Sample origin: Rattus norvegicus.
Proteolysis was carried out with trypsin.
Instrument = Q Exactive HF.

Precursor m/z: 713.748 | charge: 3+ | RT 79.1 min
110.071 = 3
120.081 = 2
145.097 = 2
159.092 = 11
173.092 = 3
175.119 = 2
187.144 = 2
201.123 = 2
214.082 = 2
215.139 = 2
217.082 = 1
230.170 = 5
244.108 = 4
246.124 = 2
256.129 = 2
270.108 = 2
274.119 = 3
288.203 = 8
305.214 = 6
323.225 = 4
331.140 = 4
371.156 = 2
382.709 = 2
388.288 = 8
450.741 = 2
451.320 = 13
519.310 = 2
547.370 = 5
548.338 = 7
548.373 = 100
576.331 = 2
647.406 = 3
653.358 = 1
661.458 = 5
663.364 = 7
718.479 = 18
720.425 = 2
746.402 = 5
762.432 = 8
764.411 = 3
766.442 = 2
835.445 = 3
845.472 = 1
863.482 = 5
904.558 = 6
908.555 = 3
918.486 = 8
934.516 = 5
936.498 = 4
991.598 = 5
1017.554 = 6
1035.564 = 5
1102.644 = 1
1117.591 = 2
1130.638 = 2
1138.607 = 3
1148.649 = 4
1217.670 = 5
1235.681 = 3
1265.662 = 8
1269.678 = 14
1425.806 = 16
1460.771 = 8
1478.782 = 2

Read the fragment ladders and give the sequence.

With m/z 713.748 and charge 3+, the precursor has a neutral mass of 2138.222 Da.

y ladder as read from the C-terminus, with water plus a proton (19.018) as the base:
y1 451.320: +432.302 = K(+304.21)
y2 548.373: +97.053 = P
y3 661.458: +113.085 = L/I
y4 718.479: +57.021 = G
y5 904.558: +186.079 = W
y6 991.598: +87.040 = S
Gap between the last y ion and the whole peptide (MH+): 1147.63 = residues not identified by this step

b series read N-terminus first; origin at a proton (1.007):
b? 647.406: +646.399 = residues not identified by this step
b? 762.432: +115.026 = D
b? 863.482: +101.050 = T
b? 934.516: +71.034 = A
b? 1035.564: +101.048 = T
b? 1148.649: +113.085 = L/I
b? 1235.681: +87.032 = S
b? 1478.782: +243.101 = a gap, perhaps D + Q, or E + N, or G + W
From the final b ion to the whole peptide (MH+ minus water): 642.44 = residues not identified by this step

Reading, N- to C-terminus: [646.399 Da]DTATLSWGLPK[+304.2071] (unresolved stretches are given as masses). Leu and Ile weigh the same, so both are written L.

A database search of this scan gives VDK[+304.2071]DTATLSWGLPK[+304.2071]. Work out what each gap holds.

VDK[+304.2071] accounts for the 646.399 gap (calc. 646.397).
Calculated mass 2138.223 Da; observed 2138.222 Da.

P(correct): 0.99
Fragment assignments: 548.373 is y2, 718.479 is y4, 451.320 is y1, 159.092 is Imm-W, 1460.771 is b11-H2O, 762.432 is b4, 548.338 is internal DK[+304.2071], 663.364 is internal DK[+304.2071]D, 305.214 is whole tag, 1017.554 is b7-H2O, 904.558 is y5, 934.516 is b6, 661.458 is y3, 991.598 is y6, 1035.564 is b7, 1217.670 is b9-H2O, 863.482 is b5, 331.140 is internal SWG, 1148.649 is b8, 244.108 is internal WG, 764.411 is internal DK[+304.2071]DT, 1235.681 is b9, 647.406 is b3, 274.119 is internal SW, 173.092 is internal TA, 187.144 is internal TL-CO, 720.425 is internal K[+304.2071]DTA, 1130.638 is b8-H2O, 246.124 is internal SW-CO, 145.097 is internal TA-CO, 1478.782 is b11, 201.123 is internal LS, 215.139 is internal TL, 845.472 is b5-H2O, 217.082 is internal DT